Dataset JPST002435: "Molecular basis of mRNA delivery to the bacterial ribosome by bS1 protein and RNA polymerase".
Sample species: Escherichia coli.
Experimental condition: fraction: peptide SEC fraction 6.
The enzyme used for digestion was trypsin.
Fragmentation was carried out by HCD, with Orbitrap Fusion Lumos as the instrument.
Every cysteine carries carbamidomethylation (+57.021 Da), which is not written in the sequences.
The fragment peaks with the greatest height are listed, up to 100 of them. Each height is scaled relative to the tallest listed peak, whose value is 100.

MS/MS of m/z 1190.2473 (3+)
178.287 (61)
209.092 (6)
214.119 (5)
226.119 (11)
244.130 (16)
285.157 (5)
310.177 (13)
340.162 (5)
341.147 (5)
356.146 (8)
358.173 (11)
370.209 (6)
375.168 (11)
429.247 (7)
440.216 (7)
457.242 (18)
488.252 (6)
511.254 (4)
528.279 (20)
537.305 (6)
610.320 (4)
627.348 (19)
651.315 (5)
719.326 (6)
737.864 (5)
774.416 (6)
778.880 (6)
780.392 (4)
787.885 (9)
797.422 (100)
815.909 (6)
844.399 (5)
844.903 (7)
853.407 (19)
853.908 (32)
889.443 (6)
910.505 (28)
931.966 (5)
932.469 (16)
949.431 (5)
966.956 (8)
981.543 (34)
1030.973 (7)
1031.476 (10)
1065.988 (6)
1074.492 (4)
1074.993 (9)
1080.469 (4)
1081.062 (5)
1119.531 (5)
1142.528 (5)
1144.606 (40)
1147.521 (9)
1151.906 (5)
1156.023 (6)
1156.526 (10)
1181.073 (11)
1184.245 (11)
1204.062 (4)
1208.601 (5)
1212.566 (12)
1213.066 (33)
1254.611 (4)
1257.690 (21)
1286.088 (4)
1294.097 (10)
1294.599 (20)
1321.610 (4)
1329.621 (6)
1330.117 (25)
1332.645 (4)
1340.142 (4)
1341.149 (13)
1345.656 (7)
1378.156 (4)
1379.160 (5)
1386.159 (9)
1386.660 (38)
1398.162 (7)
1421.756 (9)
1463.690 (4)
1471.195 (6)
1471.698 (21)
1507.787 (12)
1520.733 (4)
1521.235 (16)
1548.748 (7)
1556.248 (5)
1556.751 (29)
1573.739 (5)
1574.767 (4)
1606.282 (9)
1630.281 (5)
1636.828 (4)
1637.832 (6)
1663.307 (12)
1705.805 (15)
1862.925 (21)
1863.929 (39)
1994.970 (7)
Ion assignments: -
Rank 1: unknown
Observed mass: 3567.720 Da